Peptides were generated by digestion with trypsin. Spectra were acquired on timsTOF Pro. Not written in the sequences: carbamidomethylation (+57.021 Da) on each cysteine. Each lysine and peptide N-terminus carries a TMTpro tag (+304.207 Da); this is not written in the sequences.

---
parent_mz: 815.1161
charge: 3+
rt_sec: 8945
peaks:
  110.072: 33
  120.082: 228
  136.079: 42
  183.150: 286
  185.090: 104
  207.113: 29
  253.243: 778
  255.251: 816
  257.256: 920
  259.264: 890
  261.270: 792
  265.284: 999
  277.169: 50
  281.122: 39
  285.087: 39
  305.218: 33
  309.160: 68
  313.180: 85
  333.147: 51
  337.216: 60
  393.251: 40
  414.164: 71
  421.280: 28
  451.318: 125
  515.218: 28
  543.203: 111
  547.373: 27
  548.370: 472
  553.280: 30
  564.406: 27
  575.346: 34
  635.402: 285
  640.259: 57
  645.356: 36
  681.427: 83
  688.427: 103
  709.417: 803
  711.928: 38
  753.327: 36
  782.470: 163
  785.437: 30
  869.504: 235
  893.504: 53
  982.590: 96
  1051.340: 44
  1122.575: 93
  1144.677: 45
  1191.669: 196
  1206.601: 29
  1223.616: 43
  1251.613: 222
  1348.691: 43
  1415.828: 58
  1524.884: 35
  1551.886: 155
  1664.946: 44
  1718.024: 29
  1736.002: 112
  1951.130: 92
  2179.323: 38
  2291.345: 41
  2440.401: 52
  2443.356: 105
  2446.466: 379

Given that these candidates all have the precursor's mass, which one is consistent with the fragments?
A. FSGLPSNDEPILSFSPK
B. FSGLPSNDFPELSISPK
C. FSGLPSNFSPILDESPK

The answer is FSGLPSNDEPILSFSPK, option A. The b and y ions that match come to 10 for A, 6 for B and 6 for C.

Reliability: confident
Labelled peaks: 709.417: b4 | 548.370: y2 | 635.402: y3 | 869.504: y5 | 120.082: imm. F | 1251.613: b9 | 782.470: y4 | 451.318: y1 | 543.203: internal PSNDE | 982.590: y6 | 1122.575: b8 | 681.427: a4 | 640.259: internal PSNDEP | 893.504: b6 | 1223.616: a9 | 645.356: internal PILSFS